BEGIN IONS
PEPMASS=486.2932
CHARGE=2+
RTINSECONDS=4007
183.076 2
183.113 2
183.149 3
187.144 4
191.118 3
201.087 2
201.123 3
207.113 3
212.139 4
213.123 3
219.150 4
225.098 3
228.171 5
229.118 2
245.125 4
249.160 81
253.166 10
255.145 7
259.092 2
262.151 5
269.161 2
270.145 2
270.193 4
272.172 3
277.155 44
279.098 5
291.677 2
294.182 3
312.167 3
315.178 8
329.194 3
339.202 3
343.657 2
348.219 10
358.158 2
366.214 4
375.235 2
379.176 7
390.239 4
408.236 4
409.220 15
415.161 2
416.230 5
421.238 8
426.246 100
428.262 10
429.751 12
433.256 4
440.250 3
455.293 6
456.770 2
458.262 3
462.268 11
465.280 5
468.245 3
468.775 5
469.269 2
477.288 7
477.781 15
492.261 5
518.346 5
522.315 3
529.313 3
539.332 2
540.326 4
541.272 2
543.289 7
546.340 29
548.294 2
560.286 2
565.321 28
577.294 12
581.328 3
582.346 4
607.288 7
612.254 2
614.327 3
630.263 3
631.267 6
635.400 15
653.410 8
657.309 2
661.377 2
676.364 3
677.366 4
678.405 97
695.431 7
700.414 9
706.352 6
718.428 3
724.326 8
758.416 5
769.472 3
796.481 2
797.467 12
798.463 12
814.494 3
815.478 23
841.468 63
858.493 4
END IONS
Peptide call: LYLRPGPR 99%
Molecular formula: C45H74N14O10
Error: +0.6 ppm
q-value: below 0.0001
Protein: ABC transporter, periplasmic substrate-binding protein (CT0930, Q8KDW4)
Protein positions: 275-282
Taxon: Chlorobaculum tepidum
Residues the ladder does not order: none
Identified fragments:
ion	m/z
y4	426.246
y6-NH3	678.405
a2	249.160
y7-NH3	841.468
b2	277.155
b4	546.340
y5-NH3	565.321
y4-NH3	409.220
precursor-NH3 2+	477.781
y7 2+	429.751
b7	797.467
y6 2+	348.219
b6	700.414
y7-NH3 2+	421.238
precursor-H2O 2+	477.288
y6	695.431
y2-NH3	255.145
a4	518.346
y7	858.493
int. YLR	433.256
b3	390.239
y4-H2O	408.236
y5	582.346
int. LR	270.193
y2	272.172
y3	329.194
y3-NH3	312.167
a7	769.472
b4-NH3	529.313
y5 2+	291.677
Probably mixed in: FSHGGSGM(ox)VDSISR [z=3] - y2 262.151, y3 375.235, y4 462.268, y5 577.294, b7 630.263, y6 676.364

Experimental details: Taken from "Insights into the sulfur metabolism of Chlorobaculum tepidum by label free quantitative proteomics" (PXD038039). The sample originates from Chlorobaculum tepidum TLS. The enzyme used for digestion was trypsin. Fragmentation = HCD.